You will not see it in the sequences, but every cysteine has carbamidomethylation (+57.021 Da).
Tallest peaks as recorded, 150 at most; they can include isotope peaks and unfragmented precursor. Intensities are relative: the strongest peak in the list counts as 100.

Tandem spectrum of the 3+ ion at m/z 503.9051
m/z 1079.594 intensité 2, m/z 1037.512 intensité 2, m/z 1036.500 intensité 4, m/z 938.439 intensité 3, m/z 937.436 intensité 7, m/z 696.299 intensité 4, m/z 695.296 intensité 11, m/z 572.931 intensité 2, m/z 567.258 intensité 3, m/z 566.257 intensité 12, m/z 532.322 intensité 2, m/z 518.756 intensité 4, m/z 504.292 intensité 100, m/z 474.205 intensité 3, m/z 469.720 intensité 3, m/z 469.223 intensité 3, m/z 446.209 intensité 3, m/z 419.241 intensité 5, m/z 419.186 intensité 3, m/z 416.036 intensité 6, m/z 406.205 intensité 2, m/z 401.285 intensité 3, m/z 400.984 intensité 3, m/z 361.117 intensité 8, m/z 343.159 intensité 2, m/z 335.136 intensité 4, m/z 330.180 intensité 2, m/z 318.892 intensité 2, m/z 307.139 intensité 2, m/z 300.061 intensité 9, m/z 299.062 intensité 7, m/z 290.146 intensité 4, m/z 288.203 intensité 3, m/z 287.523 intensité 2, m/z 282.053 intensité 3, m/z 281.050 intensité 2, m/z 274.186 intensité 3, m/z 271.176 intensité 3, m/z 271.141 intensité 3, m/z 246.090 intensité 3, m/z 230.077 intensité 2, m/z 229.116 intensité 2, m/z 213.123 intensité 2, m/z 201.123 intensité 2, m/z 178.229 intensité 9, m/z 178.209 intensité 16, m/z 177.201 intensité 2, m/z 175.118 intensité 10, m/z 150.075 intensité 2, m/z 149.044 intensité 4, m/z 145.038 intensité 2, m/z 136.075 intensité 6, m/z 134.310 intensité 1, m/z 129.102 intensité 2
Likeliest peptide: MNDIVK(gg)EFEDR
ID confidence: very high, 99%
Not ruled out: none close
Modifications: a diglycine remnant of ubiquitin on K6
Elemental formula: C63H100N18O23S
Monoisotopic mass: 1508.6929 Da
Matched intensity: 29%
Backbone bonds with an ion: 9 of 10
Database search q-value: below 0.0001
Protein: Arginine--tRNA ligase, cytoplasmic (RARS1, P54136)
Residues: 342-352
Neutral mass: 1508.693 Da
Order not shown by the fragments: M1-N2
Marked peaks:
175.118 y1
290.146 y2
419.186 y3
566.257 y4
695.296 y5
937.436 y6
469.223 y6 2+
1036.500 y7
518.756 y7 2+
246.090 b2
361.117 b3
474.205 b4
446.209 a4
343.159 internal NDI
469.720 y6 2+ 13C
567.258 y4 13C
696.299 y5 13C
938.439 y6 13C
1037.512 y7 13C

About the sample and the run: The sample is from Homo sapiens. Sample conditions: strain: HEK293T; material: cells; extract: K-ε-GG ubiquitin remnant peptide enrichment. Protein digestion was performed with trypsin. MS2 spectra: HCD, acquired on Orbitrap Fusion Lumos.